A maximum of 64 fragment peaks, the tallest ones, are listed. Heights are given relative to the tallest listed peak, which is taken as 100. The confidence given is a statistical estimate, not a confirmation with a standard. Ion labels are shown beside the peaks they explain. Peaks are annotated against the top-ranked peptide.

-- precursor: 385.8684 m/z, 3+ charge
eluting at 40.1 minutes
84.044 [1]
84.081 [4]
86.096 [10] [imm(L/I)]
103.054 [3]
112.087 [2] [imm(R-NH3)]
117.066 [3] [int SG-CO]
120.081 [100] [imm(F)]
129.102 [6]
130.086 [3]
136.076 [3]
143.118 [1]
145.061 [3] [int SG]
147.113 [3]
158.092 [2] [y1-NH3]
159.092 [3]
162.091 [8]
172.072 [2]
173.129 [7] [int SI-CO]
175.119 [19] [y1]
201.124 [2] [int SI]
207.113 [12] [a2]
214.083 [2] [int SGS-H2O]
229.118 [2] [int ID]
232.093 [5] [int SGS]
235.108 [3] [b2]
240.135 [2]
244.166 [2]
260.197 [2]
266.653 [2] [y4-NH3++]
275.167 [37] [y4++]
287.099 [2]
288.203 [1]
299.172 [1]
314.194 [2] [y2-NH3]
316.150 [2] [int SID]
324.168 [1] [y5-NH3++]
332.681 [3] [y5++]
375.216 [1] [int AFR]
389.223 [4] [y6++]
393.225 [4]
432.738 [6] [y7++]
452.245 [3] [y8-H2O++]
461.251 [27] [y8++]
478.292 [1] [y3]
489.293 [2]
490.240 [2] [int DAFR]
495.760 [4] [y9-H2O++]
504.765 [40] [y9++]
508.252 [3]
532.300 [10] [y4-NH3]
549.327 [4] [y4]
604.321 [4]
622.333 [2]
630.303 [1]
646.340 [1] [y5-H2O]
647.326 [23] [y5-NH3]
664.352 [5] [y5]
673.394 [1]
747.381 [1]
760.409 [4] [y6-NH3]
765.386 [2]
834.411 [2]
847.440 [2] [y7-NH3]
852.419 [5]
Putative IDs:
1. FSGSIDAFRR, 99%
Elemental formula: C51H78N16O15; Mass error: +0.1 ppm; Explained intensity: 83%; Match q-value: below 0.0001; From protein: Mitochondrial carnitine/acylcarnitine carrier-like protein (KIW84_023946, A0A9D5B751); Protein's organism: Pisum sativum; Neutral mass: 1154.583 Da; Order not fixed by the main ion series: F8-R9

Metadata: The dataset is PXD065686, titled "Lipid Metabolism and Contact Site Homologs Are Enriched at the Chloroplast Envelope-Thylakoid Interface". The sample comes from Lathyrus oleraceus. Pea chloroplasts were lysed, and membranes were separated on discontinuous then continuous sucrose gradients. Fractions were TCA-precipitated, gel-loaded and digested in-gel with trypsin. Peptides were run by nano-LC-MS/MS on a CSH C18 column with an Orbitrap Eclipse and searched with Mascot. Sample details: material: chloroplast membrane fraction; extract: sucrose gradient membrane fraction, in-gel tryptic digest. Enzyme: trypsin. MS instrument: Orbitrap Eclipse.